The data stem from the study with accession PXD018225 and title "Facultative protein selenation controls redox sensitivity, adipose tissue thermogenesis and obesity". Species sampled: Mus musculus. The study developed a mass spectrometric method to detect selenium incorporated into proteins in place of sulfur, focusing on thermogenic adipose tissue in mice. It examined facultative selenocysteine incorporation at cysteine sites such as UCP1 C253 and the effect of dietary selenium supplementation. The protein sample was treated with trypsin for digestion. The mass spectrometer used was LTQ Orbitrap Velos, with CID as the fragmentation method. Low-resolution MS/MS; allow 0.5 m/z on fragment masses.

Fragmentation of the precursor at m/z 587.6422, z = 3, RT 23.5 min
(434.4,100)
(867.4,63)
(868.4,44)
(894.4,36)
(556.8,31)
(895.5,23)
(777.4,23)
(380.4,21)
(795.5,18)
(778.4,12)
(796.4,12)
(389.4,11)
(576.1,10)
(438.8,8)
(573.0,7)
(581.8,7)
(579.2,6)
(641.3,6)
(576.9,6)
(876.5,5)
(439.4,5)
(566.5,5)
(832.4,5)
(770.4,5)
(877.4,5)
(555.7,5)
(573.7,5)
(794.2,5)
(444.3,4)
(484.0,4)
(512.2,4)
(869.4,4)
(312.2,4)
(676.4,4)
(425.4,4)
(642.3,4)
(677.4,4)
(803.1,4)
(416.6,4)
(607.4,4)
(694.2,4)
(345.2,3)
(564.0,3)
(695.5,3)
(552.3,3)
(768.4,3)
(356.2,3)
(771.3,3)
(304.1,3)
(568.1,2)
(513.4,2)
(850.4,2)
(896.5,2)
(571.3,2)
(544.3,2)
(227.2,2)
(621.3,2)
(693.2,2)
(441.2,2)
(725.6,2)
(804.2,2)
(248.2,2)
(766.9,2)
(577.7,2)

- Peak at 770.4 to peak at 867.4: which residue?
  A residue mass of 97.1, that of proline (P), matches the observed gap of 97.0.

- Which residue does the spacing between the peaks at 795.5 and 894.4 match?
  Measured gap 98.9 versus residue mass 99.1: a match to valine (V).

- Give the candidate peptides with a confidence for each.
  (tmt)-TLYSTVPEEAEHR
How sure: confident

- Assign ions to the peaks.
  312.2 (y2), 434.4 (y7²⁺), 441.2 (y3), 444.3 (b2), 512.2 (y4), 607.4 (b3), 641.3 (y5), 676.4 (b4-H2O), 770.4 (y6), 771.3 (y6 iso1), 777.4 (b5-H2O), 778.4 (b5-H2O iso1), 795.5 (b5), 796.4 (b5 iso1), 867.4 (y7), 868.4 (y7 iso1), 876.5 (b6-H2O), 894.4 (b6), 895.5 (b6 iso1)